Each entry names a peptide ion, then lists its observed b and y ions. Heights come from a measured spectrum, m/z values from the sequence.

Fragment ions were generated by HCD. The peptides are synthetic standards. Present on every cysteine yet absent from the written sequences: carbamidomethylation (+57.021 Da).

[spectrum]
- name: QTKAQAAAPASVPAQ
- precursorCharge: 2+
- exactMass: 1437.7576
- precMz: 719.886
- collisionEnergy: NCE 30
147.076, 27 y1 / 218.114, 13 y2 / 315.166, 100 y3 / 414.235, 3 y4
429.246, 1 b4 / 469.756, 2 b10²⁺ / 513.272, 1 b11²⁺ / 557.304, 1 b5
628.341, 2 b6 / 669.357, 6 y7 / 699.378, 3 b7 / 740.394, 1 y8
770.416, 12 b8 / 938.505, 2 b10 / 1025.537, 3 b11 / 1124.606, 14 b12

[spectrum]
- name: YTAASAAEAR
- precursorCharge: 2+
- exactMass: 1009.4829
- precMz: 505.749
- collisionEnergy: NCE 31
175.119, 7 y1 / 246.156, 12 y2 / 265.118, 25 b2 / 302.656, 1 y6²⁺
336.155, 6 b3 / 375.199, 4 y3 / 407.193, 4 b4 / 424.217, 2 y9²⁺
446.236, 12 y4 / 517.273, 19 y5 / 604.305, 51 y6 / 675.342, 44 y7
746.379, 100 y8 / 847.427, 20 y9

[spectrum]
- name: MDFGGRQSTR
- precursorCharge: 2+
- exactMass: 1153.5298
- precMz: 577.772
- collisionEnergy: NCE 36
175.119, 14 y1 / 247.075, 12 b2 / 276.167, 2 y2 / 363.199, 3 y3
381.204, 2 y7²⁺ / 454.738, 100 y8²⁺ / 491.257, 6 y4 / 512.252, 3 y9²⁺
664.287, 2 b6 / 980.425, 3 b9

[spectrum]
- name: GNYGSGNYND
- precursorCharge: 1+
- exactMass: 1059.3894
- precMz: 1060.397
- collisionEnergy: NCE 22
411.151, 15 y3 / 479.188, 19 b5 / 525.194, 18 y4 / 536.210, 11 b6
582.215, 31 y5 / 650.253, 34 b7 / 669.247, 38 y6 / 726.269, 92 y7
813.316, 88 b8 / 889.332, 100 y8 / 927.359, 57 b9

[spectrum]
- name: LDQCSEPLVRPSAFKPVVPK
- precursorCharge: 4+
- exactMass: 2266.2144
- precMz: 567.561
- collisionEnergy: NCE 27
147.113, 5 y1 / 229.118, 32 b2 / 244.166, 27 y2 / 270.181, 18 y5²⁺
357.177, 14 b3 / 512.320, 82 y14³⁺ / 539.355, 18 y5 / 584.345, 32 y16³⁺
613.374, 9 y11²⁺ / 637.689, 59 y17³⁺ / 675.359, 32 b18³⁺ / 680.375, 23 y18³⁺
707.710, 5 b19³⁺ / 718.717, 27 y19³⁺ / 767.977, 100 y14²⁺ / 832.498, 18 y15²⁺
876.014, 27 y16²⁺ / 956.030, 23 y17²⁺

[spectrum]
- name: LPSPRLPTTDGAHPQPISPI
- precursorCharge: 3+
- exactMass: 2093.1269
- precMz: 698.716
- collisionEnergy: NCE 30
211.144, 2 b2 / 229.155, 100 y2 / 298.176, 6 b3 / 316.187, 22 y3
526.324, 2 y5 / 672.357, 7 b13²⁺ / 720.883, 1 b14²⁺ / 784.913, 35 b15²⁺
833.439, 4 b16²⁺ / 862.515, 3 b8 / 889.981, 26 b17²⁺ / 933.497, 32 b18²⁺
942.502, 1 y18²⁺ / 991.029, 1 y19²⁺ / 1078.589, 3 b10 / 1206.648, 3 b12
1343.707, 9 b13

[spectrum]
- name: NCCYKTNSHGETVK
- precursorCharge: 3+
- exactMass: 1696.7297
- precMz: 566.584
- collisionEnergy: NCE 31
147.113, 34 y1 / 246.181, 6 y2 / 275.081, 39 b2 / 335.680, 16 y6²⁺
347.229, 9 y3 / 379.196, 8 y7²⁺ / 435.112, 11 b3 / 436.217, 6 y8²⁺
486.741, 19 y9²⁺ / 533.293, 38 y5 / 550.788, 19 y10²⁺ / 583.229, 5 b9²⁺
598.175, 1 b4 / 611.740, 1 b10²⁺ / 632.320, 32 y11²⁺ / 670.352, 15 y6
676.261, 9 b11²⁺ / 712.335, 100 y12²⁺ / 726.785, 17 b12²⁺ / 757.384, 12 y7
776.319, 5 b13²⁺ / 792.351, 40 y13²⁺ / 871.427, 10 y8 / 941.360, 2 b7
972.474, 16 y9 / 1028.392, 2 b8 / 1100.569, 5 y10

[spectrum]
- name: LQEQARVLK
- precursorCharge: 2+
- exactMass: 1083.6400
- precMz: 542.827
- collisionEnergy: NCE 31
147.113, 16 y1 / 242.150, 100 b2 / 260.197, 4 y2 / 359.265, 2 y3
363.698, 4 b6²⁺ / 371.193, 5 b3 / 413.233, 10 b7²⁺ / 422.256, 5 y7²⁺
486.285, 21 y8²⁺ / 515.366, 5 y4 / 586.404, 8 y5 / 714.462, 17 y6
726.389, 2 b6 / 825.458, 17 b7 / 843.505, 77 y7 / 938.542, 21 b8
971.563, 5 y8

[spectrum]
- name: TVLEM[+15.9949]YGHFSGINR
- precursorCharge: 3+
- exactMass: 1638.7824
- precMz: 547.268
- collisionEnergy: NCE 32
175.119, 7 y1 / 201.123, 52 b2 / 289.162, 6 y2 / 314.207, 3 b3
402.246, 2 y3 / 415.717, 12 y7²⁺ / 444.228, 9 y8²⁺ / 459.267, 11 y4
525.759, 15 y9²⁺ / 546.299, 30 y5 / 590.285, 3 b5 / 599.277, 46 y10²⁺
663.798, 39 y11²⁺ / 693.368, 40 y6 / 720.340, 100 y12²⁺ / 769.875, 3 y13²⁺
830.427, 18 y7 / 887.448, 25 y8 / 1050.512, 16 y9 / 1197.547, 3 y10

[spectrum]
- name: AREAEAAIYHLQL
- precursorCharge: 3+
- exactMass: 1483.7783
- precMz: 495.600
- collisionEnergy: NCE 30
132.102, 39 y1 / 228.146, 4 b2 / 260.160, 4 y2 / 279.138, 7 b5²⁺
314.656, 12 b6²⁺ / 337.187, 2 y5²⁺ / 350.175, 9 b7²⁺ / 357.188, 4 b3
373.245, 5 y3 / 393.729, 4 y6²⁺ / 406.717, 2 b8²⁺ / 428.225, 22 b4
488.248, 2 b9²⁺ / 510.303, 14 y4 / 556.778, 36 b10²⁺ / 557.268, 94 b5
613.320, 18 b11²⁺ / 628.305, 98 b6 / 673.367, 44 y5 / 677.349, 23 b12²⁺
699.342, 100 b7 / 786.451, 24 y6 / 812.426, 13 b8 / 857.488, 10 y7
928.525, 2 y8 / 975.489, 18 b9

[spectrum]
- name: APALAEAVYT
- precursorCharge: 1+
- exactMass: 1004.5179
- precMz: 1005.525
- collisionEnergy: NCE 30
169.097, 38 b2 / 240.134, 40 b3 / 283.129, 6 y2 / 353.218, 81 b4
424.255, 39 b5 / 553.298, 97 b6 / 624.335, 100 b7 / 723.404, 44 b8
886.467, 9 b9

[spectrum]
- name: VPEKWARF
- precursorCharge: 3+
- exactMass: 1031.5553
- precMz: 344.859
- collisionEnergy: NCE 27
166.086, 2 y1 / 322.187, 3 y2 / 354.203, 11 y5²⁺ / 393.224, 18 y3
418.724, 7 y6²⁺ / 467.251, 100 y7²⁺ / 579.304, 51 y4 / 707.399, 54 y5
836.441, 34 y6

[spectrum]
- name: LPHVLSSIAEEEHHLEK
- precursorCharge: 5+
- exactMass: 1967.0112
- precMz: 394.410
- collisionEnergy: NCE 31
147.113, 89 y1 / 211.144, 6 b2 / 224.139, 9 b4²⁺ / 276.155, 49 y2
332.182, 31 y5²⁺ / 348.203, 41 b3 / 367.713, 6 b7²⁺ / 389.239, 45 y3
396.704, 12 y6²⁺ / 447.271, 100 b4 / 461.225, 31 y7²⁺ / 524.295, 6 b10²⁺
525.746, 49 y8²⁺ / 526.298, 75 y4 / 560.355, 34 b5 / 561.265, 99 y9²⁺
617.807, 5 y10²⁺ / 647.388, 20 b6 / 663.357, 50 y5 / 734.420, 52 b7
792.400, 32 y6 / 921.442, 35 y7 / 1050.485, 8 y8 / 1121.522, 12 y9

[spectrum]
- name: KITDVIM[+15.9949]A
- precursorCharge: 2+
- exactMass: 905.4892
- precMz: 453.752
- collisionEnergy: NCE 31
237.090, 72 y2 / 242.186, 8 b2 / 343.234, 6 b3 / 350.174, 9 y3
458.261, 27 b4 / 557.329, 100 b5 / 670.413, 84 b6 / 817.449, 4 b7